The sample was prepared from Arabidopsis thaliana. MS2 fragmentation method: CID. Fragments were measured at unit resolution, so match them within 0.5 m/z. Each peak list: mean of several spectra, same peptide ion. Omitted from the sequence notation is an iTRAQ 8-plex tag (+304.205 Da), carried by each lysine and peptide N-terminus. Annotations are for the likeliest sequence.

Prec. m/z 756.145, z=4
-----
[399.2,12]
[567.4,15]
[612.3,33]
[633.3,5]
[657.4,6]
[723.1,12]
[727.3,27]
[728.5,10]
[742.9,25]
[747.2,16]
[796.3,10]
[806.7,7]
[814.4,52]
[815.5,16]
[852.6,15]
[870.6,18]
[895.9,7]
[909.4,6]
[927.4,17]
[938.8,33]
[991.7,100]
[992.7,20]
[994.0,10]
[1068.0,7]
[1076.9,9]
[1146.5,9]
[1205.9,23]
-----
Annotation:
m/z 399.2: y3
m/z 612.3: y6
m/z 727.3: y7
m/z 814.4: y8
m/z 927.4: y9
m/z 938.8: y18^2
m/z 1076.9: y20^2
m/z 747.2: y21^3
m/z 567.4: b2
m/z 870.6: b5
m/z 1146.5: b7
m/z 991.7: b15^2
m/z 1205.9: b19^2
m/z 796.3: y8-H2O
m/z 909.4: y9-H2O
m/z 994.0: y19-H2O^2
m/z 852.6: b5-H2O or y24^3
m/z 728.5: y7+i
m/z 815.5: y8+i
What it could be:
  YVSESFETNTLHLVGLLSDGGVHSR (confidence 90%)
Calculated monoisotopic mass: 3020.5510 Da
Explained intensity: 83%
Cleavages seen: 10 of 24
Residues the ladder does not order: Y1-V2, S3-E4, F6-E7, T8-G15, G20-V22, H23-R25